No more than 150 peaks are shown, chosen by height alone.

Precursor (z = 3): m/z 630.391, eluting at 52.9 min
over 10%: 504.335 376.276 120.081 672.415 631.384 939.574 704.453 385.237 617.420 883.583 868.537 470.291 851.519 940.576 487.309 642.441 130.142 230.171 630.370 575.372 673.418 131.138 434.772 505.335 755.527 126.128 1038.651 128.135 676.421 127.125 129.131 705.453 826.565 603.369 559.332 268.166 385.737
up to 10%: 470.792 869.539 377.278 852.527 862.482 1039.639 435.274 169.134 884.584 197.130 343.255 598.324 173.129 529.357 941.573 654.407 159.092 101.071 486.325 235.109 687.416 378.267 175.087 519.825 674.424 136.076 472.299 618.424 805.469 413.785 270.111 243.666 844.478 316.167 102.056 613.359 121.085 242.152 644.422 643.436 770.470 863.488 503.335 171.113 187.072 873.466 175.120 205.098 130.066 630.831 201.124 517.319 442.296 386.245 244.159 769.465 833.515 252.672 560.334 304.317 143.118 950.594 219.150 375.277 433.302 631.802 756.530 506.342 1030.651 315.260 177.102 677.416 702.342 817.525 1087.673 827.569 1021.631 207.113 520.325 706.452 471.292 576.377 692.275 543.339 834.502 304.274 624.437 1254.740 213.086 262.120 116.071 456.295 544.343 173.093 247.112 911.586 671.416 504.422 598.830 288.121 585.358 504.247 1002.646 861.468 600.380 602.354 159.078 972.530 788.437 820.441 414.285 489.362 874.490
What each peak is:
ion	m/z
Q immonium	101.071
E immonium	102.056
F immonium	120.081
F immonium isotope	121.085
reporter	126.128
reporter	127.125
reporter	128.135
reporter	129.131
reporter	130.142
reporter	131.138
int VA-28	143.118
int PV-28	169.134
int VA	171.113
int SL-28	173.129
int PV	197.130
int SL	201.124
int FS-28	207.113
tag ion	230.171
int FS	235.109
int LQ	242.152
y2-17^2	244.159
y2^2	252.672
int PVA	268.166
a1	315.260
b1	343.255
y1	376.276
y1 isotope	377.278
b2	472.299
y2-18	486.325
y2-17	487.309
y2	504.335
y2 isotope	505.335
y2 2nd isotope	506.342
b3	559.332
b3 isotope	560.334
y9-18^2	600.380
y3	617.420
y3 isotope	618.424
a4	644.422
b4-18	654.407
b4	672.415
b4 isotope	673.418
b4 2nd isotope	674.424
y4-17	687.416
y4	704.453
y4 isotope	705.453
y4 2nd isotope	706.452
b5	769.465
y5-18	833.515
y5-17	834.502
y5	851.519
y5 isotope	852.527
b6	868.537
b6 isotope	869.539
b7	939.574
b7 isotope	940.576
b7 2nd isotope	941.573
y6	950.594
y7	1021.631
b8	1038.651
b10-18	1254.740
Peptide candidates: {"[+229.1629]-LESLPVAVFSLQK[+229.1629]": "near certain"}
Calculated monoisotopic mass: 1888.1439 Da
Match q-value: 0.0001
Protein: Volume-regulated anion channel subunit LRRC8D (Lrrc8d, Q5U308)
Protein positions: 718-730
Taxon: Rattus norvegicus
Measured neutral mass: 1888.151 Da
Order not fixed by the main ion series: none

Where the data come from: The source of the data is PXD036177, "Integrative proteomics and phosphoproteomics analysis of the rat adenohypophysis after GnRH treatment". Species of origin: Rattus norvegicus. The protease used was trypsin. Spectra from Q Exactive HF, fragmentation method HCD.